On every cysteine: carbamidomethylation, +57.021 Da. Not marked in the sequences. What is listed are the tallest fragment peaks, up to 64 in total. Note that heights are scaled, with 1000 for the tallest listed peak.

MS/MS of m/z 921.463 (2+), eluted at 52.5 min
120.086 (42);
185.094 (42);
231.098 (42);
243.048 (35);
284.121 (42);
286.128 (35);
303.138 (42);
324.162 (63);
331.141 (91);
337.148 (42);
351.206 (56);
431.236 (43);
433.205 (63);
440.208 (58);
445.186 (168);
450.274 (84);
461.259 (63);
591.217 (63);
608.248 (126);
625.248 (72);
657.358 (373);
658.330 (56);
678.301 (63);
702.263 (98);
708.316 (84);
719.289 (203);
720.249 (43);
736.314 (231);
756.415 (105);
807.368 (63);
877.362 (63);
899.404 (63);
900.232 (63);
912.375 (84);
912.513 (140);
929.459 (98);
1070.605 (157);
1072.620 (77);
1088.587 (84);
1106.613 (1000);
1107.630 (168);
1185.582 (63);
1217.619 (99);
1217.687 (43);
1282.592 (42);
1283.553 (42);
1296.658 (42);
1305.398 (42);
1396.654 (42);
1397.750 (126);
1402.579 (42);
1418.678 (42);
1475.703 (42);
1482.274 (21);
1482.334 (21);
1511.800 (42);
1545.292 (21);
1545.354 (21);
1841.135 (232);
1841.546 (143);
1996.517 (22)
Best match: CGINYQPPGVVPGGDLAK, fairly confident, 90%
Modifications: only the fixed ones
Elemental formula: C81H128N22O25S
Share of listed intensity explained: 49%
Measured neutral mass: 1840.911 Da
Order not fixed by the main ion series: C1-I3, G9-V10, P12-G14, D15-K18
Explained peaks:
331.141  b3
445.186  b4
591.217  b5-NH3
608.248  b5
657.358  y7
708.316  a6
719.289  b6-NH3
736.314  b6
756.415  y8
912.513  y10
1106.613  y12
1185.582  b11
1396.654  b14
1397.750  y14
1511.800  y15

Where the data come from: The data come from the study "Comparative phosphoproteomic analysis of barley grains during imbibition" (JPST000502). Proteolytic enzyme: trypsin. Instrument = TripleTOF 5600.